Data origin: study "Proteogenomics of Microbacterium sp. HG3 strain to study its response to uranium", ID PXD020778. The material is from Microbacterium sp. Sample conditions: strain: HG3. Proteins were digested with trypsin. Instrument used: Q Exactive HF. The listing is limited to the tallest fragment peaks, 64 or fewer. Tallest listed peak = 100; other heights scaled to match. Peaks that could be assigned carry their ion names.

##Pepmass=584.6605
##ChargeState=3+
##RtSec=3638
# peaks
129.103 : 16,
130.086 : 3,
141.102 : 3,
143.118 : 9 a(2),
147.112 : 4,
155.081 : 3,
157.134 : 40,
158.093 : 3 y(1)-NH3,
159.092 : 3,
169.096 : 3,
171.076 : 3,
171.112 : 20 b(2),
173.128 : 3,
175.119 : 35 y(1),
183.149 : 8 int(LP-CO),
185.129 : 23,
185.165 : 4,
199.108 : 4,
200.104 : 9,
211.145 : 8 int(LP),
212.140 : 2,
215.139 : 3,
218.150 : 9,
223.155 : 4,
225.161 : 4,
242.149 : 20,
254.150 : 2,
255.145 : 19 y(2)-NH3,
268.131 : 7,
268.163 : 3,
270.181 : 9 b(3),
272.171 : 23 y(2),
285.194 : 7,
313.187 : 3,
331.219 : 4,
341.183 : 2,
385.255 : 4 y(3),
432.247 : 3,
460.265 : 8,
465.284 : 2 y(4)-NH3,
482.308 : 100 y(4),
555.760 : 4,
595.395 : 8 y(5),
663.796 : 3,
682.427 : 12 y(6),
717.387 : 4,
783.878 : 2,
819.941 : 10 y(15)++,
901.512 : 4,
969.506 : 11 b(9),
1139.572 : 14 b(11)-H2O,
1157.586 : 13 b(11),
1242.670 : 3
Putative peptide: LGVLERDGETSLPLPR, very strong, 99%
Modifications: none
Elemental formula: C76H130N22O25
Theoretical neutral mass: 1750.9577 Da
Explained intensity: 58%
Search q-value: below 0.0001
Measured neutral mass: 1750.960 Da
Residues the ladder does not order: L4-E9